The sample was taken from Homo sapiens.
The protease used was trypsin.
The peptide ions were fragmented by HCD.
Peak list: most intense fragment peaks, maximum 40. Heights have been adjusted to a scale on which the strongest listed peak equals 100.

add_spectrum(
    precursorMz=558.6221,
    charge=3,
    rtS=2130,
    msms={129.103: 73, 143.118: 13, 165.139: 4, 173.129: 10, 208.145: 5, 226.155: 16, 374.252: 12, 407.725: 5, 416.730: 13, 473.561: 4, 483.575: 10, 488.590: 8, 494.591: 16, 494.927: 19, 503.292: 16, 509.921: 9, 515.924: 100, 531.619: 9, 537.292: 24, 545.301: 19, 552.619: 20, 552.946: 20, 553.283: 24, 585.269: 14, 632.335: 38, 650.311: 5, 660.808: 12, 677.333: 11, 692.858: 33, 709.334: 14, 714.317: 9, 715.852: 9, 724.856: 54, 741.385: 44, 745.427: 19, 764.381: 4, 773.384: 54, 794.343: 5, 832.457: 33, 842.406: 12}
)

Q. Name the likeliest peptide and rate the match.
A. KPPM[+15.9949]DEKSLEEARK
Confidence: 0.99

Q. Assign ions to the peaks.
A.
* 129.10 = y(1)-H2O+
* 208.15 = b(2)-H2O+
* 226.16 = b(2)+
* 374.25 = y(3)+
* 407.73 = y(7)-H2O++
* 416.73 = y(7)++
* 483.58 = y(12)+++
* 503.29 = y(4)+
* 515.92 = y(13)+++
* 537.29 = parent-CH4SO+++
* 545.30 = y(9)++
* 552.62 = parent-H2O+++
* 552.95 = parent-NH3+++
* 553.28 = parent-NH3+++ M+1
* 585.27 = b(5)+
* 632.34 = y(5)+
* 650.31 = b(6)-CH4SO+
* 677.33 = b(12)-H2O++
* 692.86 = y(12)-CH4SO++
* 714.32 = b(6)+
* 715.85 = y(12)-H2O++
* 724.86 = y(12)++
* 741.39 = y(13)-CH4SO++
* 745.43 = y(6)+
* 764.38 = b(13)++
* 773.38 = y(13)++
* 832.46 = y(7)+
* 842.41 = b(7)+